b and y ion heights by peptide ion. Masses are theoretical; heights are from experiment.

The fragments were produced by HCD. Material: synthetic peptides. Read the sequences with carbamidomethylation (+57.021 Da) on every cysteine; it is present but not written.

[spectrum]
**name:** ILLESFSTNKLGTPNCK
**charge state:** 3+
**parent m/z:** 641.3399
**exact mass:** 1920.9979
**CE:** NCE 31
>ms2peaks
(147.113 50)[y1] (227.175 800)[b2] (307.143 160)[y2] (340.259 60)[b3] (421.186 60)[y3]
(469.302 10)[b4] (518.239 560)[y4] (566.793 40)[y10++] (610.309 130)[y11++] (619.287 90)[y5]
(676.308 330)[y6] (683.843 140)[y12++] (727.359 450)[y13++] (789.392 230)[y7] (791.880 470)[y14++]
(848.422 1000)[y15++] (904.964 240)[y16++] (917.487 70)[y8] (1031.530 90)[y9] (1132.578 90)[y10]
(1219.610 130)[y11] (1366.678 30)[y12] (1453.710 30)[y13]

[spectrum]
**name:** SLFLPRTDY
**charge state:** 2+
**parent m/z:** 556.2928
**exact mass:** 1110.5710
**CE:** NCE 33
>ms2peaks
(182.081 30)[y1] (201.123 390)[b2] (326.158 50)[y5++] (348.192 240)[b3] (554.257 20)[y4]
(651.310 1000)[y5] (764.394 300)[y6] (911.462 600)[y7] (930.504 10)[b8]

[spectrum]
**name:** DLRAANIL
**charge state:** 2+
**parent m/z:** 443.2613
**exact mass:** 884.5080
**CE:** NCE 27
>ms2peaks
(132.102 250)[y1] (229.118 10)[b2] (245.186 40)[y2] (321.172 50)[b6++] (377.714 20)[b7++]
(385.219 20)[b3] (456.257 10)[b4] (527.294 90)[b5] (641.337 1000)[b6] (657.404 20)[y6]
(754.421 360)[b7]

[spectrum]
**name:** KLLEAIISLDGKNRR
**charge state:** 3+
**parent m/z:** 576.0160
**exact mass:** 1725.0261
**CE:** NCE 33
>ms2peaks
(175.119 303)[y1] (242.186 105)[b2] (315.693 487)[y5++] (355.270 53)[b3] (429.749 13)[y7++]
(473.265 66)[y8++] (529.807 105)[y9++] (586.349 132)[y10++] (621.867 369)[y11++] (630.379 211)[y5]
(668.434 13)[b6] (686.389 421)[y12++] (742.931 1000)[y13++] (745.406 26)[y6] (799.473 605)[y14++]
(945.522 13)[y8]